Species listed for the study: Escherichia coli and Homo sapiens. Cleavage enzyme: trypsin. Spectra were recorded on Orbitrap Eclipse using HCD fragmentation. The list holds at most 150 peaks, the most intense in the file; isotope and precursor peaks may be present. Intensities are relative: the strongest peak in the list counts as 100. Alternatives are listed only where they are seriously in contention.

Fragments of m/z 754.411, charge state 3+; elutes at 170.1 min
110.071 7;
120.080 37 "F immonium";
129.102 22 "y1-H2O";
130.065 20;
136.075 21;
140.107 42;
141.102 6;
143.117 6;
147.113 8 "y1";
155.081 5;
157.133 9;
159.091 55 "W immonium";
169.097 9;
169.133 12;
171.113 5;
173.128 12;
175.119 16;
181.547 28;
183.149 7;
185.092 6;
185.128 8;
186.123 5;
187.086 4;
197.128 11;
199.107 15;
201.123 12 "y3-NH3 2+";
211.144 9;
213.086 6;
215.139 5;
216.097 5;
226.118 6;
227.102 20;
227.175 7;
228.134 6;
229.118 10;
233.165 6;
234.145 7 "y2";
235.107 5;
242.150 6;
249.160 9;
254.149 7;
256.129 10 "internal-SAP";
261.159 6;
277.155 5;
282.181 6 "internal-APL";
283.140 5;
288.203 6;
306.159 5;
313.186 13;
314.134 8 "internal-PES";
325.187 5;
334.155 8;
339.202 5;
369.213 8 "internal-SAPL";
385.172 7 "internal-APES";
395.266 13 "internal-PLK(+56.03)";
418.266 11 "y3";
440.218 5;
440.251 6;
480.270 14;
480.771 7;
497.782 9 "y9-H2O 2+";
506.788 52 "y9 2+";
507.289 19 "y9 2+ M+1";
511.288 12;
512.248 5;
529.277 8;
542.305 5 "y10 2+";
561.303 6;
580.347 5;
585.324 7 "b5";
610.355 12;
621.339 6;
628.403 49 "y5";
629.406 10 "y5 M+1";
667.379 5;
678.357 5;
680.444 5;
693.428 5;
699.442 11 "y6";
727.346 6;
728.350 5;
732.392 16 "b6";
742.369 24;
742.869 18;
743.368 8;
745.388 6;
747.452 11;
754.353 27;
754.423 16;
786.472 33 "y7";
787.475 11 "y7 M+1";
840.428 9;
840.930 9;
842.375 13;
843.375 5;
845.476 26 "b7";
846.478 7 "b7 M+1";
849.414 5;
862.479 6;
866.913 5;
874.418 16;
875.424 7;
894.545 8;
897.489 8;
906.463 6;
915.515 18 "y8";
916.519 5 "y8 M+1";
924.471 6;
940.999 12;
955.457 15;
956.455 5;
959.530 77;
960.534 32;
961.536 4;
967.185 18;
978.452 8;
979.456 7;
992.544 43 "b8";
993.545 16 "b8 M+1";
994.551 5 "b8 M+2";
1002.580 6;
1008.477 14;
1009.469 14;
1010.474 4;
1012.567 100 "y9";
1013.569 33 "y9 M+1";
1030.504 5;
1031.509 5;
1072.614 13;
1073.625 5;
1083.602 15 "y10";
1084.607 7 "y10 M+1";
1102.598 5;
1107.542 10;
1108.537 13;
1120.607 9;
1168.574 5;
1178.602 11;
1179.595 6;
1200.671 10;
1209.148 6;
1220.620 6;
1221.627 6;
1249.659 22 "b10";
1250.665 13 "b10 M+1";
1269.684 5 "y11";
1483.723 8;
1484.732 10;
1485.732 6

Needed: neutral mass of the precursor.
Take the m/z, subtract 1.00728, multiply what remains by 3, and you get 2260.211 Da.

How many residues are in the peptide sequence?
Peptide length = 19 residues.

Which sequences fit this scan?
KEDLVFIFWAPESAPLK(+56.03)SK
Reliability: high, 90%

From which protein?
Cofilin-1 (CFL1, P23528, Homo sapiens), residues 96 to 114; the same sequence is also encoded elsewhere (other genes: 1).